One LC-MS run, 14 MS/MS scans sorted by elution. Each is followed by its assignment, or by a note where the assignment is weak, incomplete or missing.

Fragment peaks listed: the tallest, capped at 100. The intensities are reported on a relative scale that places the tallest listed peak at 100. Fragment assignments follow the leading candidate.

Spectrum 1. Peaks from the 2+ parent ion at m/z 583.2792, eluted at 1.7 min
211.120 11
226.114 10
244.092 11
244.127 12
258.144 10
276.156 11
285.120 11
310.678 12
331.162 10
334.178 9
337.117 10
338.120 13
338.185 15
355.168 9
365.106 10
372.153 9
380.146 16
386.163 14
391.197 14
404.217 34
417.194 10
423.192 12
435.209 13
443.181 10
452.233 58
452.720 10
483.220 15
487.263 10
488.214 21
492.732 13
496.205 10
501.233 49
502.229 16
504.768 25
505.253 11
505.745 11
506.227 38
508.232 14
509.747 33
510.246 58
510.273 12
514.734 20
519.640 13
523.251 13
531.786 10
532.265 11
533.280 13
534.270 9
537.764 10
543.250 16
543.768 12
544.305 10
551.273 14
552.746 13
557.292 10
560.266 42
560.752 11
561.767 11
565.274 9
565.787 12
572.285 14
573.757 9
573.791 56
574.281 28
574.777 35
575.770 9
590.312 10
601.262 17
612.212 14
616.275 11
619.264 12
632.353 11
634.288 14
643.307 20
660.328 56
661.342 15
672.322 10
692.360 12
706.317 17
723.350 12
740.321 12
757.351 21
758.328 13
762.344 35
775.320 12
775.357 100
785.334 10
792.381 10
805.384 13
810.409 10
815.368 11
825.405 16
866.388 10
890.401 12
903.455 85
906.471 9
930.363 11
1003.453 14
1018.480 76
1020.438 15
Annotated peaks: -
Putative peptide: no peptide assigned

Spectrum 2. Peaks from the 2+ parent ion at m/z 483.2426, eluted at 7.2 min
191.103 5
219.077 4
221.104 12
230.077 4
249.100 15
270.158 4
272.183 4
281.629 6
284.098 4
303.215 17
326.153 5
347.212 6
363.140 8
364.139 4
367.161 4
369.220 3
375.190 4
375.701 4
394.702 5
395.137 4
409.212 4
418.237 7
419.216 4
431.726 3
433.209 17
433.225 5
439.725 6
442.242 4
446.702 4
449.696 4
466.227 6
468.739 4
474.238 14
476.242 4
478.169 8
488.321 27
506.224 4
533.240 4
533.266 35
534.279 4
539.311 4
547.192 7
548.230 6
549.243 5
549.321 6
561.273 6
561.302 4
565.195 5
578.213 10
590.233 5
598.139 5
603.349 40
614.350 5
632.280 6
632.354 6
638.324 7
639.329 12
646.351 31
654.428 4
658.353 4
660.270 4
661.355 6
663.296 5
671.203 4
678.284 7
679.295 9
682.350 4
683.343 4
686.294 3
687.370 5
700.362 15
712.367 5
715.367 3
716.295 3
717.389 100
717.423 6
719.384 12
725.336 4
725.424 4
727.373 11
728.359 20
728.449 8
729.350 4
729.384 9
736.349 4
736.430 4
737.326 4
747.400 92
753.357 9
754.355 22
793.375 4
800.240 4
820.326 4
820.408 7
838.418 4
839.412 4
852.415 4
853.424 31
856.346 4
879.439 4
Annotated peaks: 488.321 (y4) | 603.349 (y5) | 717.389 (y6) | 249.100 (b2) | 363.140 (b3) | 478.169 (b4) | 565.195 (b5) | 678.284 (b6) | 700.362 (y6-NH3) | 419.216 (y7-NH3++) | 547.192 (b5-H2O) | 660.270 (b6-H2O) | 221.104 (a2) | 474.238 (precursor-H2O++)
Putative peptide: (-18.01)-EHNDSLIR (confidence 35%); anything else (confidence 65%)

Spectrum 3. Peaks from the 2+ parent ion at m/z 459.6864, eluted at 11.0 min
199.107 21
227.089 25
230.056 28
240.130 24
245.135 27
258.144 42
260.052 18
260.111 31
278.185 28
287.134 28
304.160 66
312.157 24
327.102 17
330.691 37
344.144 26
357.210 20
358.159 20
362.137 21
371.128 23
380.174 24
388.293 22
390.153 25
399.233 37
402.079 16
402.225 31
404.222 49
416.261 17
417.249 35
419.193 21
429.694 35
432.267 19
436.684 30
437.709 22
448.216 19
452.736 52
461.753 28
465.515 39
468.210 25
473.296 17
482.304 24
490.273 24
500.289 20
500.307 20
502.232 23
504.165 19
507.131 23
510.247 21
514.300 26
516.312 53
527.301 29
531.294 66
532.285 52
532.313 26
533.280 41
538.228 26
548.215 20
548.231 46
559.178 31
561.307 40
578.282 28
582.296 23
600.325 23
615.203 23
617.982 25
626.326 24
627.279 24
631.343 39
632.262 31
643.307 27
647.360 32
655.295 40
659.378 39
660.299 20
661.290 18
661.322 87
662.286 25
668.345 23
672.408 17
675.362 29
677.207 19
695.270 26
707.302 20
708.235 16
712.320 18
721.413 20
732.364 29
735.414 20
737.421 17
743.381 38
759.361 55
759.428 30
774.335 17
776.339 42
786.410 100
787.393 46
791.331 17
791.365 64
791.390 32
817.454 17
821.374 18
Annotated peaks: 304.160 (y2) | 419.193 (y3) | 548.231 (y4) | 661.322 (y5) | 615.203 (b5) | 287.134 (y2-NH3) | 643.307 (y5-H2O) | 230.056 (a2)
Putative peptide: C(+57.02)D(-18.01)LEDER (confidence 40%); anything else (confidence 60%)

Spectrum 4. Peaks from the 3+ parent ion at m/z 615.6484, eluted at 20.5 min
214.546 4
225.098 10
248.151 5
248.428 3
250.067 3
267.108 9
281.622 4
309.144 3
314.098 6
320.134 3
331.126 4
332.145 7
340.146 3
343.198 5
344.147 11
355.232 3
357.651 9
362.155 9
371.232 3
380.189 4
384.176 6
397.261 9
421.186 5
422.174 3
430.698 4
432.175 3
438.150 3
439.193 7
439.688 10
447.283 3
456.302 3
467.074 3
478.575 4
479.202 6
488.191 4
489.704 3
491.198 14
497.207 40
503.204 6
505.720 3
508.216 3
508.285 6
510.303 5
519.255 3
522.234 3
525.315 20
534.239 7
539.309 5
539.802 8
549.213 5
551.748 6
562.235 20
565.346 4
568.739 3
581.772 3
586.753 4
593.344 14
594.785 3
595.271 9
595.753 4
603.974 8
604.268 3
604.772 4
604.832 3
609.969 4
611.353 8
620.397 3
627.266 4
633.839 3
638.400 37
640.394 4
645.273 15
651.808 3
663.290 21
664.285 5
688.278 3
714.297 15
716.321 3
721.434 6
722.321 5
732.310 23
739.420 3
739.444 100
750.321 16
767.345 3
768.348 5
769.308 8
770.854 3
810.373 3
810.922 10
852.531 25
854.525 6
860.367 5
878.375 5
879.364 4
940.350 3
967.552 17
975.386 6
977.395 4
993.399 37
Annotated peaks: 397.261 (y3) | 525.315 (y4) | 638.400 (y5) | 739.444 (y6) | 852.531 (y7) | 967.552 (y8) | 225.098 (b2) | 362.155 (b3) | 491.198 (b4) | 439.193 (b8++) | 508.285 (y4-NH3) | 721.434 (y6-H2O) | 539.802 (y9-H2O++) | 344.147 (b3-H2O) | 343.198 (int TIQ) | 355.232 (int IQL)
Putative peptide: SHHEVTGEDITIQLHK isolated at M+1 (confidence 99%)
Formula: C79H126N24O27 | Residues whose order the peaks leave open: S1-H2, V5-E8, L14-K16

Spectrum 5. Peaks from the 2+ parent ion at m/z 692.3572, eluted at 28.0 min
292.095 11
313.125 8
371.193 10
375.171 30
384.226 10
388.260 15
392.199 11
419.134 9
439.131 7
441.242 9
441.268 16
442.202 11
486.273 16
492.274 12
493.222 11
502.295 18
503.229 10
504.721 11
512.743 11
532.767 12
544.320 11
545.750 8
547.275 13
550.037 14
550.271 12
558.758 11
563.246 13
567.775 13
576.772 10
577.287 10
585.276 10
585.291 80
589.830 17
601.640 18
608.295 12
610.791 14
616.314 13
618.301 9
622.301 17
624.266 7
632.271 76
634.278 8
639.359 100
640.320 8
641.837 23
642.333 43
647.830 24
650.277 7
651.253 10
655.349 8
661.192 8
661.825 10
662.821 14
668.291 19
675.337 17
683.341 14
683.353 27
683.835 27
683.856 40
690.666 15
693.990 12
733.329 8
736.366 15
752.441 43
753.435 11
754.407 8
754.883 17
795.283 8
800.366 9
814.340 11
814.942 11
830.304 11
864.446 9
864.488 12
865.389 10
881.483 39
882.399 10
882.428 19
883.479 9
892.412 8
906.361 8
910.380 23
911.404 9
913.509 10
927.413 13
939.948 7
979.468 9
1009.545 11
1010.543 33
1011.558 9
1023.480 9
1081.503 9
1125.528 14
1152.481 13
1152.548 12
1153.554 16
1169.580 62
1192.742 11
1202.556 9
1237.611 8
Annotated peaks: 388.260 (y3) | 502.295 (y4) | 639.359 (y5) | 752.441 (y6) | 881.483 (y7) | 441.242 (y7++) | 1009.545 (y8) | 375.171 (b3) | 503.229 (b4) | 632.271 (b5) | 882.428 (b7) | 1237.611 (b10) | 864.446 (y7-NH3) | 640.320 (y10-NH3++) | 865.389 (b7-NH3) | 610.791 (b10-NH3++) | 683.353 (precursor-H2O++) | 683.835 (precursor-NH3++) | 371.193 (int QEL) | 683.856 (precursor-H2O++ isotope)
Putative peptide: SLC(+71.04)QELHNQLK (confidence 70%); anything else (confidence 30%)

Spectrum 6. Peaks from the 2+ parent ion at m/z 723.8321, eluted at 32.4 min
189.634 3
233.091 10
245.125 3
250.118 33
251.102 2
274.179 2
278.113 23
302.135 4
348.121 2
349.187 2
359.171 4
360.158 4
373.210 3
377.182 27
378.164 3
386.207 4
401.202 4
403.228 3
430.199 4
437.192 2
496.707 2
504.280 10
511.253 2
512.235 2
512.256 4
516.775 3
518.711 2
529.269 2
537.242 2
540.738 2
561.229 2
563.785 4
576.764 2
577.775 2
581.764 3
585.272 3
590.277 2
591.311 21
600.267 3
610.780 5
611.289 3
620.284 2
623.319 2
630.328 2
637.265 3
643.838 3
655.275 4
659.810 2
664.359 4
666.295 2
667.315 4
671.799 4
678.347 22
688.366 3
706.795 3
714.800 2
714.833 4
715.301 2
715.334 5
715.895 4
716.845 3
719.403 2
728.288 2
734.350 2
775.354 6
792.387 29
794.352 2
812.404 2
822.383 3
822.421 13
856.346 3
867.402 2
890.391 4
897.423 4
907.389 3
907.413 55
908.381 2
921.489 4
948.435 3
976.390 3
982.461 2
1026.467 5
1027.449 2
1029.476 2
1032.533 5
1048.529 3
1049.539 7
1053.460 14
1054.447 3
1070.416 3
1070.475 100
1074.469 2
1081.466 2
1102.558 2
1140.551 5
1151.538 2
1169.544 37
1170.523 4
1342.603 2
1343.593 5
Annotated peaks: -
Putative peptide: no confident match

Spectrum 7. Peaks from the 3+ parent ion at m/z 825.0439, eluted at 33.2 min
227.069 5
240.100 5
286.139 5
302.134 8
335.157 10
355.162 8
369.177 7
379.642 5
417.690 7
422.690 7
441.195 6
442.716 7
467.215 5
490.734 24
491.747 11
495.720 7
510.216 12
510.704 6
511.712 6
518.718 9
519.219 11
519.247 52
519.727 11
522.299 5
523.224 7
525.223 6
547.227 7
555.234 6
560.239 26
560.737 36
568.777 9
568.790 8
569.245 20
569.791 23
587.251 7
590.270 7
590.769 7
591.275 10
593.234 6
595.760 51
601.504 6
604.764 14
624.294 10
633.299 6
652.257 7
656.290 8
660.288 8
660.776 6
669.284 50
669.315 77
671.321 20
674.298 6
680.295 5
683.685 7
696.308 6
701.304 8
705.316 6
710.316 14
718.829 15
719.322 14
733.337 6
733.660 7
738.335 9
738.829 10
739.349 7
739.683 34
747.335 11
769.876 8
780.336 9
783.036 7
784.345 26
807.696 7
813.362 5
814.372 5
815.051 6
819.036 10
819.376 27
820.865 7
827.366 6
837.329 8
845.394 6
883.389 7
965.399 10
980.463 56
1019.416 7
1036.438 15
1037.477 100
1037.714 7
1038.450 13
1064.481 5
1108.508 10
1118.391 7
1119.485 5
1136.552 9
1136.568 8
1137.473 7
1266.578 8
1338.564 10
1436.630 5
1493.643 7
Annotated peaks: 669.315 (y5) | 335.157 (y5++) | 784.345 (y6) | 980.463 (y8) | 490.734 (y8++) | 1037.477 (y9) | 519.247 (y9++) | 1136.552 (y10) | 568.777 (y10++) | 633.299 (y11++) | 1108.508 (y20++) | 355.162 (b3) | 837.329 (b7) | 965.399 (b8) | 1036.438 (b9) | 518.718 (b9++) | 1137.473 (b10) | 569.245 (b10++) | 604.764 (b11++) | 669.284 (b12++) | 1436.630 (b13) | 718.829 (b13++) | 1493.643 (b14) | 747.335 (b14++) | 845.394 (b16++) | 555.234 (y4-NH3) | 624.294 (y11-H2O++) | 240.100 (b2-H2O) | 302.134 (b5-H2O++) | 1019.416 (b9-NH3) | 510.216 (b9-NH3++) | 1119.485 (b10-H2O) | 560.239 (b10-H2O++) | 560.737 (b10-NH3++) | 595.760 (b11-H2O++) | 660.288 (b12-H2O++) | 660.776 (b12-NH3++) | 710.316 (b13-NH3++) | 738.335 (b14-H2O++) | 738.829 (b14-NH3++) | 819.036 (precursor-H2O+++) | 819.376 (precursor-NH3+++) | 286.139 (int EVG) | 369.177 (int GPVD) | 519.219 (b9++ isotope)
Putative peptide: EQPHED(+14.02)SQATAEVGPVDPHMER (confidence 50%); EQPHE(+14.02)DSQATAEVGPVDPHMER (confidence 30%); anything else (confidence 20%)

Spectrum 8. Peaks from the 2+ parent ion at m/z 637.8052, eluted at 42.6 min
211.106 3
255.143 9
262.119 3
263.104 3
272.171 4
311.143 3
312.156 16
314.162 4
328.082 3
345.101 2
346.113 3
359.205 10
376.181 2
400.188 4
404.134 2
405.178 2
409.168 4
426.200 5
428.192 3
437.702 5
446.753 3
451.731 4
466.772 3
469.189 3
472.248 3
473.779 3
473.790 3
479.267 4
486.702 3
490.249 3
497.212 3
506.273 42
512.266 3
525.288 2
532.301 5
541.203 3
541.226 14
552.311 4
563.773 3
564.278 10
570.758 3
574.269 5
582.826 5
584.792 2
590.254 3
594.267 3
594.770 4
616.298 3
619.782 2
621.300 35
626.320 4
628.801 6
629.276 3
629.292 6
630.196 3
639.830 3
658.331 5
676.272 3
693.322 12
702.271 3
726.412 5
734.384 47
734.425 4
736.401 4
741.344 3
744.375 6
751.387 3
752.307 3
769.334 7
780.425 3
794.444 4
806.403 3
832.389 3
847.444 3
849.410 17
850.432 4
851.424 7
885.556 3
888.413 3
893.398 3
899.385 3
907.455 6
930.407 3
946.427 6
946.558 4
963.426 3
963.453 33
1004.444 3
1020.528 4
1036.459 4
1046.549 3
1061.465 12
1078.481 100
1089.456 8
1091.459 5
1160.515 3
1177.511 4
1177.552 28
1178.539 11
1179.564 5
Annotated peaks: 272.171 (y2) | 359.205 (y3) | 506.273 (y4) | 621.300 (y5) | 734.384 (y6) | 849.410 (y7) | 963.453 (y8) | 1078.481 (y9) | 1177.552 (y10) | 312.156 (b3) | 426.200 (b4) | 541.226 (b5) | 769.334 (b7) | 255.143 (y2-NH3) | 832.389 (y7-NH3) | 946.427 (y8-NH3) | 1160.515 (y10-NH3) | 409.168 (b4-NH3) | 752.307 (b7-NH3) | 899.385 (b8-NH3) | 741.344 (a7) | 628.801 (precursor-H2O++) | 629.292 (precursor-NH3++) | 263.104 (int DF)
Putative peptide: PVDNDLDFSPR (confidence 99%)
Formula: C55H83N15O20 | Residues whose order the peaks leave open: P10-R11

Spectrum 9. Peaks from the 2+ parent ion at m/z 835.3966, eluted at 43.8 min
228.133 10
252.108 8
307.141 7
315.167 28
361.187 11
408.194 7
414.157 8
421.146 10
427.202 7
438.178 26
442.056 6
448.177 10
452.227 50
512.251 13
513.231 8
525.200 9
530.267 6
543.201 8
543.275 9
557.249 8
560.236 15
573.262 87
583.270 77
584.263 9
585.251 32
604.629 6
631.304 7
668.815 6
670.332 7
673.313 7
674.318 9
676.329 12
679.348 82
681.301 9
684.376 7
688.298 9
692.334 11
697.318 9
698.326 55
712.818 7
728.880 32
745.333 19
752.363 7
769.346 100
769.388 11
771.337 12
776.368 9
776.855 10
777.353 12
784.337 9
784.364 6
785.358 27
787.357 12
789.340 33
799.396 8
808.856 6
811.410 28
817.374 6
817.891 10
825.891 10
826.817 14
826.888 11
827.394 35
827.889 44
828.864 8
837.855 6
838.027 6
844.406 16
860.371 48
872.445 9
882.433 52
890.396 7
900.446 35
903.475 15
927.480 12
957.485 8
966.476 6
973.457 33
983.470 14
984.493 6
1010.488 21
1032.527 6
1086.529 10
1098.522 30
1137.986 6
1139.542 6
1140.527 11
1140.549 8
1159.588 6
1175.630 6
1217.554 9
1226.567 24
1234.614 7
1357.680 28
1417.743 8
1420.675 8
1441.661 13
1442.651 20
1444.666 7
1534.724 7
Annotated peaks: 452.227 (y3) | 583.270 (y4) | 769.346 (y5) | 882.433 (y6) | 1010.488 (y7) | 1139.542 (y8) | 1226.567 (y9) | 1441.661 (y11) | 785.358 (y12++) | 228.133 (b2) | 315.167 (b3) | 530.267 (b5) | 787.357 (b7) | 900.446 (b8) | 1086.529 (b9) | 1217.554 (b10) | 668.815 (y10-H2O++) | 712.818 (y11-NH3++) | 776.368 (y12-H2O++) | 776.855 (y12-NH3++) | 512.251 (b5-H2O) | 513.231 (b5-NH3) | 872.445 (a8) | 825.891 (precursor-H2O++) | 777.353 (y12-NH3++ isotope) | 1140.549 (y8 isotope)
Putative peptide: VQSQSEQIWMYNR isolated at M+1 (confidence 99%)
Formula: C72H109N21O23S | Residues whose order the peaks leave open: Y11-R13

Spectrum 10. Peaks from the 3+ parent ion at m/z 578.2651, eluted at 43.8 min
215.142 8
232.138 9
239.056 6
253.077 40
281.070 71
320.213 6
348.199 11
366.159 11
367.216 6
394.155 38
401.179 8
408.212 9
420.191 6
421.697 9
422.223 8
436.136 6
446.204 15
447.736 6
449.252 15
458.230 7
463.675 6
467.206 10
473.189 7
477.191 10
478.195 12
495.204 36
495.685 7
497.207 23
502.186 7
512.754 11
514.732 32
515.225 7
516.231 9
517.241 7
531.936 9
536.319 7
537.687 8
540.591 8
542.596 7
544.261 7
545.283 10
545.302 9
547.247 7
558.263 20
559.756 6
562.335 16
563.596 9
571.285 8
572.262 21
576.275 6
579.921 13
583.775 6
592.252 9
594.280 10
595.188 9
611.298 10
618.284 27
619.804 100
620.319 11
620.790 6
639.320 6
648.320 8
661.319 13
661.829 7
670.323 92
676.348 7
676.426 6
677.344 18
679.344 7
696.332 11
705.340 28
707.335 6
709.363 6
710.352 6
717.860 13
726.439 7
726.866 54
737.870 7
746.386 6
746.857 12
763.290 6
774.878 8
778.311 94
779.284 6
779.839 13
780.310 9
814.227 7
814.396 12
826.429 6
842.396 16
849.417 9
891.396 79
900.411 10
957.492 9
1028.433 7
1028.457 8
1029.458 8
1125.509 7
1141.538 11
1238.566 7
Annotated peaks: 547.247 (y4) | 618.284 (y5) | 778.311 (y6) | 891.396 (y7) | 446.204 (y7++) | 1028.457 (y8) | 514.732 (y8++) | 1141.538 (y9) | 571.285 (y9++) | 619.804 (y10++) | 670.323 (y11++) | 726.866 (y12++) | 281.070 (b2) | 394.155 (b3) | 495.204 (b4) | 592.252 (b5) | 705.340 (b6) | 842.396 (b7) | 421.697 (b7++) | 558.263 (b9++) | 779.839 (b13++) | 401.179 (y3-H2O) | 611.298 (y10-NH3++) | 661.319 (y11-H2O++) | 717.860 (y12-H2O++) | 477.191 (b4-H2O) | 253.077 (a2) | 366.159 (a3) | 467.206 (a4) | 677.344 (a6) | 814.396 (a7) | 572.262 (precursor-H2O+++) | 449.252 (int HLTP) | 1029.458 (y8 isotope)
Putative peptide: C(+39.99)HLTPLHLC(+57.02)AQEDR (confidence 75%); anything else (confidence 25%)

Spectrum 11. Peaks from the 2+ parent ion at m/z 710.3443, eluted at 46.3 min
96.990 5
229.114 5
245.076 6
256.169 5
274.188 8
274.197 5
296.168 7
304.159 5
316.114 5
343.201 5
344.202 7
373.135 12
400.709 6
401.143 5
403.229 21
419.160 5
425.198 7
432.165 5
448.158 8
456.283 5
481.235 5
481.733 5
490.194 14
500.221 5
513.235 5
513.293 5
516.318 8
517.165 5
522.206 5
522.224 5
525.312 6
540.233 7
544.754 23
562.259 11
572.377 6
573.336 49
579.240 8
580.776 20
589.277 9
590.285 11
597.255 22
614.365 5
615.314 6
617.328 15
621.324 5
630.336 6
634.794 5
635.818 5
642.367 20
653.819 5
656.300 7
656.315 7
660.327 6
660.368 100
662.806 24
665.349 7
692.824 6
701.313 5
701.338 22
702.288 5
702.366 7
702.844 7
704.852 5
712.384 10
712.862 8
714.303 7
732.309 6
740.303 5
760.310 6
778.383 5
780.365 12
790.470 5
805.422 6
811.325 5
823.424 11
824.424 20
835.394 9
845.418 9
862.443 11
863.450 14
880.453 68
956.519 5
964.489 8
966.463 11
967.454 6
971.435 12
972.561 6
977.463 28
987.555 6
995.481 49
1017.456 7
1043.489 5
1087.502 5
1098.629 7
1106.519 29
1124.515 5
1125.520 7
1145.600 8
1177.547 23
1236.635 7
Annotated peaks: 274.188 (y2) | 403.229 (y3) | 516.318 (y4) | 573.336 (y5) | 660.368 (y6) | 823.424 (y7) | 880.453 (y8) | 995.481 (y9) | 1106.519 (y10) | 1177.547 (y11) | 589.277 (y11++) | 425.198 (b4) | 540.233 (b5) | 597.255 (b6) | 760.310 (b7) | 1017.456 (b10) | 642.367 (y6-H2O) | 805.422 (y7-H2O) | 862.443 (y8-H2O) | 977.463 (y9-H2O) | 544.754 (y10-H2O++) | 522.224 (b5-H2O) | 579.240 (b6-H2O) | 701.338 (precursor-H2O++)
Putative peptide: ELAE(-18.01)DGYSGLEVR (confidence 70%); ELAED(-18.01)GYSGLEVR (confidence 15%); anything else (confidence 15%)

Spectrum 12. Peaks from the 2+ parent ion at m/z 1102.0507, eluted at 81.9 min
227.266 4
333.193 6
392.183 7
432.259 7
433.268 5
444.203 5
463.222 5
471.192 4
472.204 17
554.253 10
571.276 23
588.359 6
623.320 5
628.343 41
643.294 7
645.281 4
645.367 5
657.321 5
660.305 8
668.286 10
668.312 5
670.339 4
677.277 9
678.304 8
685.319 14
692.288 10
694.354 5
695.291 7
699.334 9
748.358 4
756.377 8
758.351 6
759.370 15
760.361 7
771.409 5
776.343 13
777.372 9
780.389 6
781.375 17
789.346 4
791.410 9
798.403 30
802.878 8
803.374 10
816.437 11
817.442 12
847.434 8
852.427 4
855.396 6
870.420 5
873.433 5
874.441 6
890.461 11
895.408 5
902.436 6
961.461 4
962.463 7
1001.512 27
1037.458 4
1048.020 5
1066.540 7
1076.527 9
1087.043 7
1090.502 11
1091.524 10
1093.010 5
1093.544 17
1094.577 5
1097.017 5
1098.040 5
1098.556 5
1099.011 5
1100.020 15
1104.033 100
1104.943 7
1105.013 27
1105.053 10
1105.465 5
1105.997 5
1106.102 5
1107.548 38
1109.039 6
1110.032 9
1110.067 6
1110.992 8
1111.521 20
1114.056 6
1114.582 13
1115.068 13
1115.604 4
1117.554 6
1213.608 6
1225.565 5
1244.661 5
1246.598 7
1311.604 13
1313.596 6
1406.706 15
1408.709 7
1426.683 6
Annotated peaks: 333.193 (y2) | 432.259 (y3) | 588.359 (y5) | 645.367 (y6) | 816.437 (y8) | 1001.512 (y10) | 1114.582 (y11) | 472.204 (b4) | 571.276 (b5) | 685.319 (b6) | 798.403 (b7) | 628.343 (y6-NH3) | 554.253 (b5-NH3) | 668.286 (b6-NH3) | 780.389 (b7-H2O) | 781.375 (b7-NH3) | 657.321 (a6) | 817.442 (y8 isotope)
Putative peptide: QDDLVNIC(+57.02)ELGQGNGGVVWK isolated at M+2 (confidence 99%)
Formula: C94H149N27O32S | Residues whose order the peaks leave open: Q1-L4, C8-E9, G11-Q12, G13-N14, G16-V17, W19-K20

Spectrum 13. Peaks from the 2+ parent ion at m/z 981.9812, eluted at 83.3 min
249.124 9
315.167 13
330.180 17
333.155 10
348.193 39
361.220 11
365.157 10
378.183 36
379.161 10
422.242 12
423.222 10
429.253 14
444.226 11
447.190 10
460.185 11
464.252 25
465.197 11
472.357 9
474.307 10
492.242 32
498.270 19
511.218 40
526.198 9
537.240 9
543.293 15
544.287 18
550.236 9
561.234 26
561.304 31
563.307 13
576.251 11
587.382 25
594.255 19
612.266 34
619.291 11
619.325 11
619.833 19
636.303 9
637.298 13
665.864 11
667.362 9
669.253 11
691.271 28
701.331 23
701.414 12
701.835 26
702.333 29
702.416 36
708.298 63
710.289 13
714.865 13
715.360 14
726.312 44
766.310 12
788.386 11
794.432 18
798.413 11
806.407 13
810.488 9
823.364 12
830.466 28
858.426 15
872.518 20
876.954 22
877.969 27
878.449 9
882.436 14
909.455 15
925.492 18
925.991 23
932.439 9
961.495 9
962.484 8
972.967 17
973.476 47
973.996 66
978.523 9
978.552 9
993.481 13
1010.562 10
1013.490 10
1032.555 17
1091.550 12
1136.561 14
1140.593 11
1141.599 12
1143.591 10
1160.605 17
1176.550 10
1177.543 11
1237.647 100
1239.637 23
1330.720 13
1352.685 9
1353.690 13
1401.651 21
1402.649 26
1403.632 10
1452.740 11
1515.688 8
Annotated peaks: -
Putative peptide: no confident match

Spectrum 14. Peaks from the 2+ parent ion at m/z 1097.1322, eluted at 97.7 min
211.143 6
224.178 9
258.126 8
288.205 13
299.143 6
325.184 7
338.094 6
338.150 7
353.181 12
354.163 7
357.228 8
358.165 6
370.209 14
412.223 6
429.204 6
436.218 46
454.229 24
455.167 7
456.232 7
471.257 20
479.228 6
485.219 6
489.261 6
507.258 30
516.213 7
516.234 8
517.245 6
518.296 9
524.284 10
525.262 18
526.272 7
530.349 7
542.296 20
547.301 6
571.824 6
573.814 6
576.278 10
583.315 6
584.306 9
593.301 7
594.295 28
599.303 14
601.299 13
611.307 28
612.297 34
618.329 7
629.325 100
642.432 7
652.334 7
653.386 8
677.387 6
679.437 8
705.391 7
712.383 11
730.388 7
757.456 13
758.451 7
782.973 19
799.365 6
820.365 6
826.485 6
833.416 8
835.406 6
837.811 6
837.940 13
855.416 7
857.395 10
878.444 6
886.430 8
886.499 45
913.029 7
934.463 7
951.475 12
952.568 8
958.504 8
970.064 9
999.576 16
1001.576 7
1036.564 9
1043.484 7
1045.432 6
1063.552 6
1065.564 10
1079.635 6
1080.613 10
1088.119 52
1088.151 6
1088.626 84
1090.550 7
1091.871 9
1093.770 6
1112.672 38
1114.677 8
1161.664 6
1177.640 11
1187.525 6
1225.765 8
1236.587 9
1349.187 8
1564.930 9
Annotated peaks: 288.205 (y2) | 642.432 (y5) | 757.456 (y6) | 886.499 (y7) | 999.576 (y8) | 1112.672 (y9) | 1225.765 (y10) | 1564.930 (y13) | 782.973 (y13++) | 826.485 (y14++) | 1080.613 (b10) | 611.307 (b6-NH3) | 1063.552 (b10-NH3) | 1088.119 (precursor-NH3++) | 358.165 (int LED) | 679.437 (int PEIIIL) | 1088.626 (precursor-NH3++ isotope)
Putative peptide: Q(+0.98)QVIASPEIIILEDLQILR isolated at M+1 (confidence 40%); QQ(+0.98)VIASPEIIILEDLQILR isolated at M+1 (confidence 20%); anything else (confidence 40%)

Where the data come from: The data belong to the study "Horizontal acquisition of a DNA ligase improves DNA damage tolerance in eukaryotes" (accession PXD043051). Material from Adineta vaga was analysed. Sample conditions: material: whole animal soluble protein extract. Protein digestion was performed with trypsin. The instrument was timsTOF Pro.